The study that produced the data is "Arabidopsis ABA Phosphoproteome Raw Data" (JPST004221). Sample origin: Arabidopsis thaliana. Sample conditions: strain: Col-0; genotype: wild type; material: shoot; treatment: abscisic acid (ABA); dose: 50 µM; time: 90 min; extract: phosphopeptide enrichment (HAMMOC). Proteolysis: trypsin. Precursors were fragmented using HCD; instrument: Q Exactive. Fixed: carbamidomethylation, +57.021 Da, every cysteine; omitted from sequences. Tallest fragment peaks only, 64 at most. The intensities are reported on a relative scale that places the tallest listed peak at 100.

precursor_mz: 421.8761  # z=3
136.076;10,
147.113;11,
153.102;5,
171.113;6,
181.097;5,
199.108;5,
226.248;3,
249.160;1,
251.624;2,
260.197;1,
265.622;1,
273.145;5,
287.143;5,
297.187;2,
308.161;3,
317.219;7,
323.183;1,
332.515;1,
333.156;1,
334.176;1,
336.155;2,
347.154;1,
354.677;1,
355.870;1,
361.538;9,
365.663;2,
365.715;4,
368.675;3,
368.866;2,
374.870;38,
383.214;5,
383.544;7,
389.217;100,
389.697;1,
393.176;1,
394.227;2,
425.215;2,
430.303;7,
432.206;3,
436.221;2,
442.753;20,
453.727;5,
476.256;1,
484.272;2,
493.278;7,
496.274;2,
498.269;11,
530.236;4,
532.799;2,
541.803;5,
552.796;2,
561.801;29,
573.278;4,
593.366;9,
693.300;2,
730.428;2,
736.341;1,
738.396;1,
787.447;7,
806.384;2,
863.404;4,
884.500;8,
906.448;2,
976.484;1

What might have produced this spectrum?
T(ph)PTPGHYLGLK
Confidence in the match: good
Alternative assignments: TPT(ph)PGHYLGLK, speculative
Too few site-determining ions to place the modification firmly.

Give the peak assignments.
136.076 imm Y | 147.113 y1 | 171.113 int. LG | 181.097 b2-H3PO4 | 199.108 int. PT | 260.197 y2 | 287.143 b6-H3PO4²⁺ | 297.187 y5²⁺ | 317.219 y3 | 334.176 int. YLG | 361.538 y10³⁺ | 365.715 y6²⁺ | 368.675 b7-H3PO4²⁺ | 389.217 prec-H3PO4³⁺ | 394.227 y7²⁺ | 425.215 b8-H3PO4²⁺ | 430.303 y4 | 436.221 b5-H3PO4 | 442.753 y8²⁺ | 453.727 b9-H3PO4²⁺ | 484.272 y9-H2O²⁺ | 493.278 y9²⁺ | 532.799 y10-H2O²⁺ | 541.803 y10²⁺ | 573.278 b6-H3PO4 | 593.366 y5 | 730.428 y6 | 736.341 b7-H3PO4 | 787.447 y7 | 884.500 y8 | 906.448 b9-H3PO4